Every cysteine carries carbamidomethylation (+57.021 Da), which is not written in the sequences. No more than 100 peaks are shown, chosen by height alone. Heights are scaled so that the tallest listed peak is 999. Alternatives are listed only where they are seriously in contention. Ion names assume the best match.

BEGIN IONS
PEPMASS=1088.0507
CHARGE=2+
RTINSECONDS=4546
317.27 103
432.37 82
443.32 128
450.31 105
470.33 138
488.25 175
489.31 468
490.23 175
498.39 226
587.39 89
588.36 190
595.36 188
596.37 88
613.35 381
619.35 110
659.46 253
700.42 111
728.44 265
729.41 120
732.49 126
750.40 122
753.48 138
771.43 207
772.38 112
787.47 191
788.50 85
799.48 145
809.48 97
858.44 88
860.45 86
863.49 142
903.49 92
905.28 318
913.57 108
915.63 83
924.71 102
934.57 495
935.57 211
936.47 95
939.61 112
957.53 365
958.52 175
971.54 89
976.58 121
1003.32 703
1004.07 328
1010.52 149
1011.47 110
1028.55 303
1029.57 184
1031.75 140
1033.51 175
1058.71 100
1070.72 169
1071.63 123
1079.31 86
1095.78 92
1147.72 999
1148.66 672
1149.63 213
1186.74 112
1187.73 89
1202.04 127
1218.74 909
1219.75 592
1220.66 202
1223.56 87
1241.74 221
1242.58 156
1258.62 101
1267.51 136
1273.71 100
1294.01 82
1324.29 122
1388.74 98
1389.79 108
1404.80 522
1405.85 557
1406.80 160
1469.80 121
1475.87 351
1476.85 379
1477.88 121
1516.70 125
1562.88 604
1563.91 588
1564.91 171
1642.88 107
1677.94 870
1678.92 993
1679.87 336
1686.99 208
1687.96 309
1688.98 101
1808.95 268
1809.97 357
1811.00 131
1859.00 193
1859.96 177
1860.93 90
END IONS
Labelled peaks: y_3 +GLK 317.27, y_4 +D 432.37, y_5 +G 489.31, y_6 +V 588.36, y_7 +A 659.46, y_8 +Q 787.47, y_9 +F 934.57, y_10 +V 1033.51, y_12 +GG 1147.72, y_13 +A 1218.74, y_14 +W 1404.80, y_15 +A 1475.87, y_16 +S 1562.88, y_17 +N(+0.98) 1677.94, y_18 +M 1808.95, y_18^2 905.28, y_20^2 +PV 1003.32, y_21^2 +G 1031.75, b_5 498.39, b_6 +N(+0.98) 613.35, b_7 +S 700.42, b_8 +A 771.43, b_9 +W 957.53, b_10 +A 1028.55, b_13 +GGV 1241.74, b_14 +F 1388.74, b_15 +Q 1516.70, b_17 +AV 1686.99, b_19 +GD 1859.00, b_6-18 595.36, b_8-18 753.48, b_9-18 939.61, b_10-18 1010.52, a_5 470.33, prec-18^2 1079.31, y_5+i 490.23, b_8+i 772.38, y_8+i 788.50, y_9+i 935.57, b_9+i 958.52, b_10+i 1029.57, y_12+i 1148.66, y_13+i 1219.75, b_13+i 1242.58, y_14+i 1405.85, y_15+i 1476.85, y_16+i 1563.91, y_17+i 1678.92, y_18+i 1809.97, b_19+i 1859.96
Match: IGPVMN(+0.98)SAWAGGVFQAVGDGLK
Chance of being right: 98%
Modified residues: deamidation on N6
Mass error: +1.8 ppm
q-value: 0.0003
Protein: NADH-quinone oxidoreductase subunit H (nuoH, U1FBE8)
Protein positions: 50-71
Residues whose order the peaks leave open: P3-V4, G20-K22

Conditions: Sample source (organism): Cutibacterium granulosum DSM 20700. The protein sample was treated with trypsin for digestion. The mass spectrometer used was Orbitrap Fusion Lumos, with CID as the fragmentation method. Expect fragment mass errors of up to 0.5 m/z.